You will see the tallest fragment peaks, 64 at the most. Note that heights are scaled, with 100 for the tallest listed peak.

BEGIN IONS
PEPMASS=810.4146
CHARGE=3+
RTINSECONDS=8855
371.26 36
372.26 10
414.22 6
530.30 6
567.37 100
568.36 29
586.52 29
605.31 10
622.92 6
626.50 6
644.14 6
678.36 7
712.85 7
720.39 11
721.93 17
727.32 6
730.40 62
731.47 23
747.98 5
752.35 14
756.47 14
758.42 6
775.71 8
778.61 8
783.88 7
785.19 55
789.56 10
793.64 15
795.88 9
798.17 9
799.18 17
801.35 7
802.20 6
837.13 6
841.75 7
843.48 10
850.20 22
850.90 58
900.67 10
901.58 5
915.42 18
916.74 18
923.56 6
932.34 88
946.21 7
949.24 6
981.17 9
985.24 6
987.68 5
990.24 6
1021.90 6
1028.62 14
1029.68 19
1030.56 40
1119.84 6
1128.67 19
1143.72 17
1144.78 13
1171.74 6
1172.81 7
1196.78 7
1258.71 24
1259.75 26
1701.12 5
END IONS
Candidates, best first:
1) [+229.1629]-MYDLYLDDPSSGLYPVPVR 99%
Mods: a TMT 6/10/11-plex tag on the N-terminus | Calculated mass: 2428.2187 Da | Error: +1.3 ppm | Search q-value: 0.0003 | Observed mass: 2428.222 Da
Identified fragments: 567.37 is y5; 932.34 is b14++; 730.40 is y6; 850.90 is b13++; 785.19 is b12-H2O++; 371.26 is y3; 568.36 is y5 M+1; 586.52 is y11++; 1258.71 is b8; 731.47 is y6 M+1; 915.42 is b5; 721.93 is b10++; 752.35 is b4; 756.47 is b11-H2O++; 1028.62 is b6; 843.48 is y7; 900.67 is y8; 372.26 is y3 M+1; 712.85 is b10-H2O++; 678.36 is b9++; 644.14 is y12++; 1171.74 is y11; 901.58 is y8 M+1; 987.68 is y9

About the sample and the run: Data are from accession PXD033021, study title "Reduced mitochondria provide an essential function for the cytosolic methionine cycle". Derived from Paratrimastix pyriformis. Sample details: material: cells; tmt channels: differential centrifugation subcellular fractions (LOPIT). Digestion protease: trypsin. For these measurements the instrument was Orbitrap Fusion and fragmentation was done by CID. Expect fragment mass errors of up to 0.5 m/z.